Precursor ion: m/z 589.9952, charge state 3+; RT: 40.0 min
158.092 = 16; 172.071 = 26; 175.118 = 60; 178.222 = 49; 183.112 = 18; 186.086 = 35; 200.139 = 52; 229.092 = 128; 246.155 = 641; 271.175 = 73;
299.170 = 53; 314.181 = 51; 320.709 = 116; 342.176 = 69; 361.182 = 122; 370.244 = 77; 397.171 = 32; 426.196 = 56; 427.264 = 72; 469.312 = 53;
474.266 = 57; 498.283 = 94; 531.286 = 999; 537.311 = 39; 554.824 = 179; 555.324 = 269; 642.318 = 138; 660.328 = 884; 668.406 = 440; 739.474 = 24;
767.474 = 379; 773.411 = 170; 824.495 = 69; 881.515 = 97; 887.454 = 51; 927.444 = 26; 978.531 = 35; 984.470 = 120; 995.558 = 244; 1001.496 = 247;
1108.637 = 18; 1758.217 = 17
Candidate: AGGLKQLVGGNLEGIDAR (0.99)
Modifications: none | Monoisotopic mass: 1766.9639 Da | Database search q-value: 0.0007 | Source protein: DNA topoisomerase 1 (topA, A0R5D9)
Ions assigned:
- 531.286: y5
- 660.328: y6
- 246.155: y2
- 668.406: b7
- 767.474: b8
- 555.324: b6
- 1001.496: y10
- 995.558: b11
- 554.824: b12 2+
- 773.411: y7
- 642.318: y6-H2O
- 229.092: GGN internal
- 361.182: y3
- 984.470: y10-NH3
- 881.515: b10
- 498.283: b11 2+
- 370.244: LKQ internal
- 271.175: a4
- 427.264: b5
- 342.176: GGNL internal
- 824.495: b9
- 175.118: y1
- 474.266: y4
- 299.170: b4
- 469.312: KQLV internal
- 887.454: y8
- 537.311: b6-H2O
- 186.086: b3
- 978.531: b11-NH3
- 927.444: y9-NH3
- 172.071: GN internal
- 739.474: a8
- 1108.637: b12
- 158.092: a3

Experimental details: Taxon: Mycolicibacterium smegmatis. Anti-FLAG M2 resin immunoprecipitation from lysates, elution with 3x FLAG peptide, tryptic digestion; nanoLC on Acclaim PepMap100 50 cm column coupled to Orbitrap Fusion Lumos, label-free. Sample details: material: cells; genotype: wild type (untagged); time: exponential phase (6 h); medium: Middlebrook 7H9 with 0.2% glycerol and 0.05% Tween 80; extract: anti-FLAG immunoprecipitation eluate. Protein digestion was performed with trypsin. Instrument used: Orbitrap Fusion Lumos. Fragmentation used: HCD.